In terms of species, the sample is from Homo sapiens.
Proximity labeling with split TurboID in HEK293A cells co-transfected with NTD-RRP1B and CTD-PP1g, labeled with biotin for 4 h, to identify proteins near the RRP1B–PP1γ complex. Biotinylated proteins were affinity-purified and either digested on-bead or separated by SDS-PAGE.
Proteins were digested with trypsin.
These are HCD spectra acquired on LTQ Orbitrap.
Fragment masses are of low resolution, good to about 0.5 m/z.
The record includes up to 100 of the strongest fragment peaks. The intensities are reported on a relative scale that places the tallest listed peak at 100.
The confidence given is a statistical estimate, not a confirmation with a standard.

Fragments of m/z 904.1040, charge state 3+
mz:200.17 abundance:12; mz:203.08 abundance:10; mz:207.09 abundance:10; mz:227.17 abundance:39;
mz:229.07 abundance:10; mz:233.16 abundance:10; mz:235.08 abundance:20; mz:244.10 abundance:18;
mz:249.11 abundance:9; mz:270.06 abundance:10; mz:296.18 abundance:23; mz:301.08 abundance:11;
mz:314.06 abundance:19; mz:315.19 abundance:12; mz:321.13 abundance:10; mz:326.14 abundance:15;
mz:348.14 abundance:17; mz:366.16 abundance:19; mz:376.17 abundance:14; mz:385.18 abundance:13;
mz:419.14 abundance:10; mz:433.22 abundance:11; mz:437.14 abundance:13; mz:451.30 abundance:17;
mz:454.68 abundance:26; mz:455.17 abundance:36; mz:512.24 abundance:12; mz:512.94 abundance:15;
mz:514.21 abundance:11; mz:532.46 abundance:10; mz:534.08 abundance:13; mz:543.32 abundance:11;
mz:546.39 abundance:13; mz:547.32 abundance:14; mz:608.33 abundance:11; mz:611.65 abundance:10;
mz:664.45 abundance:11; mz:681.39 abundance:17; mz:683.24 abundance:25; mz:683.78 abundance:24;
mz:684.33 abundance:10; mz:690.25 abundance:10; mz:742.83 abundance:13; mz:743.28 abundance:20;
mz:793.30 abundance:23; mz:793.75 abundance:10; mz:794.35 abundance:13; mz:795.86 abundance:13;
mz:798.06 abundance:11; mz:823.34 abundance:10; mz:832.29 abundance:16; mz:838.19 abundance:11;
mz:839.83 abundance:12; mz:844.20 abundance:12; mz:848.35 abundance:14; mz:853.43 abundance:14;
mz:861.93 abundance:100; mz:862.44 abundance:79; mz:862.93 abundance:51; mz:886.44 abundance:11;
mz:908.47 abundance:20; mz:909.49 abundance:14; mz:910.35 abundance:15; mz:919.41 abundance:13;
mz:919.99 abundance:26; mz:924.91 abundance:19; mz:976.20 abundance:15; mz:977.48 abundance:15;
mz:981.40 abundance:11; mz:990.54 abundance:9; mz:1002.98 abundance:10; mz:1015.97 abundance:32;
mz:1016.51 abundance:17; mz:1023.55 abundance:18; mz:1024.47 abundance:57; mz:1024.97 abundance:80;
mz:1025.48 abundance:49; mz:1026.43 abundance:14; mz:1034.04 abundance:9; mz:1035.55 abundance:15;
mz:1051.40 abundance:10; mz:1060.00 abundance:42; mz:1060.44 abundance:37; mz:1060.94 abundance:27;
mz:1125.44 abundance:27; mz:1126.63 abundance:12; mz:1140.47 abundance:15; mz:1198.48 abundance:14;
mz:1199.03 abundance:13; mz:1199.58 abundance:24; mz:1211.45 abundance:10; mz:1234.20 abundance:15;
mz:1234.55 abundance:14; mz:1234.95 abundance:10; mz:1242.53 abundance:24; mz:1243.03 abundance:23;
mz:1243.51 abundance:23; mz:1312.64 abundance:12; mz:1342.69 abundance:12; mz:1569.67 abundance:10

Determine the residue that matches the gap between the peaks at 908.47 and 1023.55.
Gap of 115.08 observed, consistent with residue mass 115.03 for aspartate (D).

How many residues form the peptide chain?
It has 23 residues.

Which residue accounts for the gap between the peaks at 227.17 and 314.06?
Observed difference: 86.89. Matching residue: serine (S). Residue mass: 87.03.

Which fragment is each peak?
227.17: b2, 296.18: b3-H2O, 314.06: b3, 321.13: y2-NH3, 433.22: y3-H2O or a4, 451.30: y3, 455.17: y7++, 681.39: y5, 742.83: y12++, 793.30: y13++, 861.93: y14++, 908.47: y7, 909.49: y7 M+1, 919.41: y15++, 976.20: y16++, 1015.97: b18++, 1023.55: y8, 1024.97: y17++, 1060.00: y18++, 1125.44: b10 or y19++, 1199.03: y20++, 1242.53: y21++

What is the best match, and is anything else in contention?
LLSFMAPIDHTTMNDDARTELYR (prob. 0.99)